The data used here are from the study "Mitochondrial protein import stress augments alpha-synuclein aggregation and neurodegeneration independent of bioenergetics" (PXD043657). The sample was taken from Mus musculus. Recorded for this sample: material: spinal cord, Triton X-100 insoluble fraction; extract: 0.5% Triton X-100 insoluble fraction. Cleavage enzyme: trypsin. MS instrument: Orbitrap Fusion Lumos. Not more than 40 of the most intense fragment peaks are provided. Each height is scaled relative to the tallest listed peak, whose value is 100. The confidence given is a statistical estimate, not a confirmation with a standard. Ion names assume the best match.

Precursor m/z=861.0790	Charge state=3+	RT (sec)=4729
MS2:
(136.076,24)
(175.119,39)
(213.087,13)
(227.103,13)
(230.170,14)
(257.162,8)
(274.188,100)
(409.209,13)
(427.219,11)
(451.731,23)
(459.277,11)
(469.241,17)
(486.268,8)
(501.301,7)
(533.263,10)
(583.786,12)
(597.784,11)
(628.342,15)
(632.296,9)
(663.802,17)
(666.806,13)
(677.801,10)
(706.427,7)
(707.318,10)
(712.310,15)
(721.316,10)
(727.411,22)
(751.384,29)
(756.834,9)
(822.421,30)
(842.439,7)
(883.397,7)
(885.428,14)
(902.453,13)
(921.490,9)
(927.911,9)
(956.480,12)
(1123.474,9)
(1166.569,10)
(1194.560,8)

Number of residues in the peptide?
21 residues long.

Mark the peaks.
{"175.119": "y1", "274.188": "y2", "486.268": "y4", "628.342": "y6", "727.411": "y7", "842.439": "y8", "956.480": "y9", "501.301": "b2", "902.453": "b6", "451.731": "b6²⁺", "533.263": "b7²⁺", "1194.560": "b8", "597.784": "b8²⁺", "677.801": "b9²⁺", "721.316": "b10²⁺", "756.834": "b11²⁺", "927.911": "b14²⁺", "257.162": "y2-NH3", "469.241": "y4-NH3", "885.428": "b6-NH3", "712.310": "b10-H2O²⁺", "1166.569": "a8", "213.087": "PD internal", "136.076": "Y immonium", "230.170": "intact tag"}

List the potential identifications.
(tmt)-RDQSGEYEC(cam)SALNDVAAPDVR
Estimated probability: 99%

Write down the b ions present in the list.
b2, b6, b7, b8, b9, b10, b11 and b14.

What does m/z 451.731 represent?
The ion b6²⁺ gives the peak at m/z 451.731; it corresponds to the first 6 residues (RDQSGE), charge 2+.

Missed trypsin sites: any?
1 skipped, after R1.

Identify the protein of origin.
Opioid binding protein/cell adhesion molecule-like (Opcml, G5E8G3), residues 194 to 214.